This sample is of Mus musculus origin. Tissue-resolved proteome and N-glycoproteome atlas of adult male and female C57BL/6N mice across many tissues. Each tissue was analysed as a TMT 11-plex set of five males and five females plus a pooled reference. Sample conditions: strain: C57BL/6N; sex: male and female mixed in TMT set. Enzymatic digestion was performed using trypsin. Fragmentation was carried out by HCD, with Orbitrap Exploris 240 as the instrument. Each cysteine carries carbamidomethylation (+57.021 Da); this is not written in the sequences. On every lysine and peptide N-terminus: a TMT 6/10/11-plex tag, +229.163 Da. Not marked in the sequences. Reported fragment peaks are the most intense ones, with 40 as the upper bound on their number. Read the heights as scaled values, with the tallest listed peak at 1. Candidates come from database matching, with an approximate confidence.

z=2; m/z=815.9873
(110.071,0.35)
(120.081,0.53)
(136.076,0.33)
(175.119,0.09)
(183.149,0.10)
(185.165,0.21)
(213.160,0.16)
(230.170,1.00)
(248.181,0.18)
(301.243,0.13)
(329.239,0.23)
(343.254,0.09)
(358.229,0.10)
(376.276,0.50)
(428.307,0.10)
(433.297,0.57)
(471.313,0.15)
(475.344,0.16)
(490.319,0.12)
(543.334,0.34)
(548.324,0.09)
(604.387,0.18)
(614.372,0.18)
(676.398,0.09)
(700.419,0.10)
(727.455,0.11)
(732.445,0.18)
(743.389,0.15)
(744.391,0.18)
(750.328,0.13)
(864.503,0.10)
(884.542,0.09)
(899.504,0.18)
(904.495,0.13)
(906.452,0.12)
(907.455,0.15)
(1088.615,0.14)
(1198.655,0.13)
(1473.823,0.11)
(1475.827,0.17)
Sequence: LQASALAAWGGK (0.98)
Mods: only the fixed ones
Elemental formula: C69[13C]8H125N17[15N]2O19
Calculated mass: 1629.9608 Da
Bond coverage: 8 of 11
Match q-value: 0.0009
From protein: Fructose-bisphosphate aldolase B (Aldob, Q91Y97)
Organism: Mus musculus
Identified fragments: 230.170: intact tag; 343.254: b1; 376.276: y1; 433.297: y2; 471.313: b2; 490.319: y3; 676.398: y4; 700.419: b5; 884.542: b7
Another precursor seems to contribute: VVDALGNAIDGK, charge 2, m/z 815.48; its peaks: 428.307: b2; 543.334: b3; 548.324: y3; 614.372: b4; 727.455: b5; 732.445: y5